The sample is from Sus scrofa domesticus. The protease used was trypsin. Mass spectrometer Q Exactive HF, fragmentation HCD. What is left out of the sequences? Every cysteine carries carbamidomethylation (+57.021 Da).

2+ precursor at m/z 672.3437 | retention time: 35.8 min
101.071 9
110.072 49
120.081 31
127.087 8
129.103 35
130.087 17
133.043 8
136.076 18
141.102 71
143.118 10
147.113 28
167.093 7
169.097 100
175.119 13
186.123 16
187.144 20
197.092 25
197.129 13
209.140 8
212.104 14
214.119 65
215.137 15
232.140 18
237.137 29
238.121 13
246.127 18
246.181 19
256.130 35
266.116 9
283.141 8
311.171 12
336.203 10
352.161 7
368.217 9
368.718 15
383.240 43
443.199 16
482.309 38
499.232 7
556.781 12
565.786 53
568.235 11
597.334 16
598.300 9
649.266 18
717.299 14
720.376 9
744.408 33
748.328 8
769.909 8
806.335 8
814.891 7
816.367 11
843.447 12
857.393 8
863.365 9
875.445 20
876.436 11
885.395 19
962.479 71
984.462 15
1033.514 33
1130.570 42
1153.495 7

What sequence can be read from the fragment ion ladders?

The precursor is at m/z 672.3437, its charge is 2+, and its neutral mass is 1342.673 Da.

y series | from C-terminus | start H2O + H+ (19.018):
y1 147.113: +128.095 = K
y2 246.181: +99.068 = V
y3 383.240: +137.059 = H
y4 482.309: +99.069 = V
y5 597.334: +115.025 = D
y6 744.408: +147.074 = F
y7 875.445: +131.037 = M
y8 962.479: +87.034 = S
y9 1033.514: +71.035 = A
y10 1130.570: +97.056 = P
Interval from the last y ion to the full peptide (MH+): 213.11 = a gap (could be G + R, or N + V, in either order)

b-ion series, N-terminus onward, starting at 1.007 (a proton):
b2 214.119: +213.112 = a gap (could be G + R, or N + V, in either order)
b3 311.171: +97.052 = P

The steps fix {213.112}PASMFDVHVK, where a mass stands for residues that they leave open.

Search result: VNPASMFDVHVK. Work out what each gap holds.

VN weighs 213.111, for the gap of 213.112.
The peptide's calculated mass is 1342.670 Da.

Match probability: 99%
Fragment matches: 169.097 = int. PA, 141.102 = int. PA-CO, 962.479 = y8, 214.119 = b2, 565.786 = y10^2, 110.072 = Imm-H, 383.240 = y3, 1130.570 = y10, 482.309 = y4, 129.103 = y1-H2O, 256.130 = int. PAS, 744.408 = y6, 1033.514 = y9, 120.081 = Imm-F, 237.137 = int. VH, 147.113 = y1, 197.092 = b2-NH3, 875.445 = y7, 246.181 = y2, 649.266 = int. PASMFD, 130.087 = y1-NH3, 597.334 = y5, 186.123 = a2, 212.104 = int. NP, 238.121 = int. PAS-H2O, 556.781 = y10-H2O^2, 311.171 = b3, 336.203 = int. VHV, 209.140 = int. VH-CO, 283.141 = int. NPA, 352.161 = int. DVH, 499.232 = int. FDVH